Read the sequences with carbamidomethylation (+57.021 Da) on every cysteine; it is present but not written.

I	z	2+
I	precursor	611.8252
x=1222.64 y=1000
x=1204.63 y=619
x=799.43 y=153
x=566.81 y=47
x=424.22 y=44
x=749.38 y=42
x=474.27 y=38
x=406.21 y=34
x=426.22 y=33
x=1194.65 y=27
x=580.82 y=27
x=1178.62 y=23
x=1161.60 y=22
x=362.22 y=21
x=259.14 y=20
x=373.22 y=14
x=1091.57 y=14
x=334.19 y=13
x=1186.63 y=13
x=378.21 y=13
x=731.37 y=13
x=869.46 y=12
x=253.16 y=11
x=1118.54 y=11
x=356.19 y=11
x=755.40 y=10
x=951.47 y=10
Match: PAPSAPDLTEPK
Confidence: tentative
Neutral mass: 1221.636 Da
Interpreted peaks:
799.43  y7
424.22  b5
749.38  b8
406.21  b5-H2O
731.37  b8-H2O

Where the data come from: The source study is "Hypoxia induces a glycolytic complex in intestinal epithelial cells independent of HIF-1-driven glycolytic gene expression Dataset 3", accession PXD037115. Sample organism: Homo sapiens. Cleavage enzyme: trypsin. The spectra were recorded on Q Exactive. Multiply charged fragments may be listed at their singly charged m/z, since the data were charge-deconvoluted.